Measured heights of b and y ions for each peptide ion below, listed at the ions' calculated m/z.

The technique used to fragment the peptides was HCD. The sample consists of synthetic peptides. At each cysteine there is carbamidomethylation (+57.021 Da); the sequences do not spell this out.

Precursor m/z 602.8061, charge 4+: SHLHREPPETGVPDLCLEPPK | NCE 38
147.113	23.3 = y1
171.113	5.3 = y3++
225.098	34.4 = b2
244.166	40.9 = y2
338.182	18.6 = b3
341.218	100.0 = y3
380.696	2.0 = b6++
429.222	13.0 = b7++
470.261	8.1 = y4
534.773	8.9 = y9++
542.270	9.9 = b9++
583.345	7.4 = y5
592.794	6.6 = b10++
621.305	47.3 = b11++
631.342	3.3 = b5
670.839	14.8 = b12++
743.376	14.4 = y6
760.385	12.6 = b6
776.879	9.5 = b14++
856.460	6.4 = y7
857.438	4.0 = b7
971.487	5.0 = y8
1241.602	5.9 = b11
1340.671	3.5 = b12

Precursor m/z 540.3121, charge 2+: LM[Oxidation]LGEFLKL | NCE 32
132.102	10.6 = y1
260.197	64.8 = y2
261.127	75.3 = b2
373.281	16.6 = y3
374.211	11.4 = b3
483.770	8.2 = y8++
520.349	11.6 = y4
649.392	5.5 = y5
706.413	53.9 = y6
707.343	10.6 = b6
819.497	100.0 = y7
966.533	26.9 = y8

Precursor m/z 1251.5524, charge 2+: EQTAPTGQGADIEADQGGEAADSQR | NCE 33
175.119	22.8 = y1
258.108	27.7 = b2
303.178	12.0 = y2
359.156	22.4 = b3
390.210	100.0 = y3
430.193	9.2 = b4
505.237	31.4 = y4
527.246	1.2 = b5
576.274	30.2 = y5
647.311	40.3 = y6
685.315	2.6 = b7
776.353	7.0 = y7
813.374	5.0 = b8
833.375	17.0 = y8
870.395	5.2 = b9
890.396	45.9 = y9
909.398	2.0 = y18++
937.909	2.6 = y19++
941.432	5.0 = b10
988.433	1.5 = y20++
1018.455	52.5 = y10
1036.959	35.1 = y21++
1056.459	5.1 = b11
1072.478	7.1 = y22++
1133.482	29.8 = y11
1204.519	47.1 = y12
1298.586	1.3 = b13
1333.562	41.0 = y13
1446.646	28.3 = y14
1561.672	21.0 = y15
1632.710	7.3 = y16
1689.731	24.2 = y17
1817.790	1.7 = y18
1874.811	6.9 = y19
1975.859	2.8 = y20

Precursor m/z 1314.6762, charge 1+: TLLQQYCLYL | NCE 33
215.139	100.0 = b2
295.165	10.5 = y2
328.223	30.4 = b3
456.282	33.3 = b4
584.340	30.4 = b5
747.404	25.8 = b6
907.434	12.6 = b7

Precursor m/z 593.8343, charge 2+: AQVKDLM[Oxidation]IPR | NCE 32
175.119	23.5 = y1
200.103	100.0 = b2
272.172	17.9 = y2
299.171	16.0 = b3
385.256	6.0 = y3
444.752	21.5 = y7++
494.286	28.1 = y8++
532.291	7.8 = y4
542.293	8.2 = b5
558.316	4.7 = y9++
645.375	21.1 = y5
655.377	2.4 = b6
760.402	48.1 = y6
802.413	2.5 = b7
888.497	44.6 = y7
915.497	3.2 = b8
987.566	32.1 = y8

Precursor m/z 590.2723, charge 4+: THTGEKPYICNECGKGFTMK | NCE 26
147.113	17.3 = y1
239.114	39.7 = b2
340.162	8.4 = b3
464.723	7.7 = y8++
514.264	5.1 = b9++
568.923	14.4 = y14+++
583.291	5.3 = y5
586.265	100.0 = y10++
654.321	5.0 = b6
666.281	6.5 = y11++
673.643	20.1 = y17+++
707.325	74.8 = y18+++
715.822	3.9 = b12++
722.823	6.5 = y12++
737.992	5.0 = b19+++
852.881	19.5 = y14++
928.438	8.2 = y8

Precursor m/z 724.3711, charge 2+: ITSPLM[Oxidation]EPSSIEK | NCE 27
147.113	3.0 = y1
215.139	7.8 = b2
276.155	4.2 = y2
302.171	0.8 = b3
389.239	1.3 = y3
399.224	1.2 = b4
468.721	1.0 = y8++
476.271	1.2 = y4
512.308	0.9 = b5
525.263	3.3 = y9++
563.304	0.7 = y5
573.789	100.0 = y10++
617.305	75.4 = y11++
659.343	2.1 = b6
660.356	15.3 = y6
667.829	6.2 = y12++
788.386	1.5 = b7
789.399	9.3 = y7
936.434	12.5 = y8
972.471	0.2 = b9
1049.518	4.3 = y9
1059.503	0.6 = b10
1146.571	17.5 = y10
1172.587	0.6 = b11
1233.603	12.5 = y11
1301.629	0.5 = b12
1334.651	2.0 = y12

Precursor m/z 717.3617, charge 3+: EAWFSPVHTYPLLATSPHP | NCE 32
116.071	10.0 = y1
201.087	23.2 = b2
253.130	29.9 = y2
350.182	58.5 = y3
387.166	28.8 = b3
437.214	17.2 = y4
466.764	19.5 = y9++
534.235	3.6 = b4
538.262	39.6 = y5
609.299	77.2 = y6
621.267	2.3 = b5
667.349	45.0 = y12++
716.883	4.9 = y13++
722.383	68.7 = y7
765.409	27.0 = y14++
808.925	45.8 = y15++
835.467	23.0 = y8
882.459	25.8 = y16++
932.520	100.0 = y9
954.447	2.8 = b8
975.499	17.0 = y17++
1011.018	3.6 = y18++
1095.583	33.2 = y10
1196.631	32.1 = y11
1218.558	9.5 = b10
1333.690	11.3 = y12
1428.695	6.1 = b12
1432.758	3.5 = y13

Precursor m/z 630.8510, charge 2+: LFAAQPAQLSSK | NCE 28
147.113	0.5 = y1
234.145	1.8 = y2
261.160	36.2 = b2
321.177	5.0 = y3
332.197	27.8 = b3
365.708	1.9 = y7++
403.234	9.9 = b4
429.738	0.6 = y8++
434.261	4.6 = y4
500.775	1.6 = y10++
531.293	6.5 = b5
562.320	2.2 = y5
574.309	2.3 = y11++
633.357	3.2 = y6
730.409	100.0 = y7
827.441	1.0 = b8
858.468	13.3 = y8
929.505	22.5 = y9
940.525	0.3 = b9
1000.542	41.4 = y10
1147.611	2.5 = y11

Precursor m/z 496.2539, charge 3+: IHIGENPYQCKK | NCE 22
147.113	1.7 = y1
251.150	35.2 = b2
275.208	0.4 = y2
282.152	0.4 = y4++
332.674	1.4 = b6++
364.234	9.4 = b3
381.201	4.4 = b7++
412.210	16.2 = y6++
435.238	2.7 = y3
462.732	0.7 = b8++
469.232	4.9 = y7++
533.753	1.6 = y8++
550.298	3.5 = b5
562.264	28.8 = y9++
563.297	10.9 = y4
618.806	100.0 = y10++
664.341	15.9 = b6
670.824	1.2 = b11++
687.335	10.9 = y11++
726.360	3.3 = y5
823.413	5.8 = y6
937.456	0.7 = y7

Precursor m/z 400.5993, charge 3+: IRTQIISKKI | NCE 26
132.102	15.7 = y1
238.166	4.8 = y4++
250.153	6.6 = b4++
260.197	28.1 = y2
294.708	9.3 = y5++
475.324	67.2 = y4
499.299	100.0 = b4
534.848	11.2 = b9++
543.853	66.7 = y9++
588.408	42.7 = y5
612.383	64.2 = b5
701.492	5.8 = y6
725.467	6.0 = b6

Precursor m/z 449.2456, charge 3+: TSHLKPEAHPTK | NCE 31
147.113	57.4 = y1
326.146	73.5 = b3
345.213	73.7 = y3
390.206	94.8 = y7++
579.325	68.1 = y10++
779.405	100.0 = y7

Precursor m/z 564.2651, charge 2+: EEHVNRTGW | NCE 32
205.097	7.7 = y1
259.092	1.8 = b2
262.119	6.8 = y2
363.166	2.4 = y3
383.186	1.7 = b6++
396.151	30.2 = b3
433.709	1.2 = b7++
435.222	100.0 = y7++
462.220	13.5 = b8++
495.220	4.4 = b4
499.744	7.1 = y8++
519.267	9.3 = y4
609.263	1.2 = b5
633.310	90.0 = y5
732.379	87.7 = y6
765.364	2.2 = b6
869.438	26.9 = y7
923.433	5.2 = b8
998.480	1.3 = y8

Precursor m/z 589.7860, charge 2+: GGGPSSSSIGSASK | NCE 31
115.050	3.5 = b2
147.113	7.4 = y1
172.072	4.3 = b3
234.145	12.9 = y2
269.124	8.7 = b4
305.182	10.7 = y3
356.156	11.0 = b5
392.214	9.0 = y4
443.188	6.7 = b6
449.235	36.9 = y5
455.727	1.3 = y10++
504.254	100.0 = y11++
530.221	2.2 = b7
532.765	34.4 = y12++
561.275	4.0 = y13++
562.320	11.3 = y6
649.352	29.2 = y7
730.337	1.8 = b9
736.384	57.2 = y8
823.416	50.6 = y9
910.448	36.5 = y10
1007.500	6.0 = y11
1064.522	2.2 = y12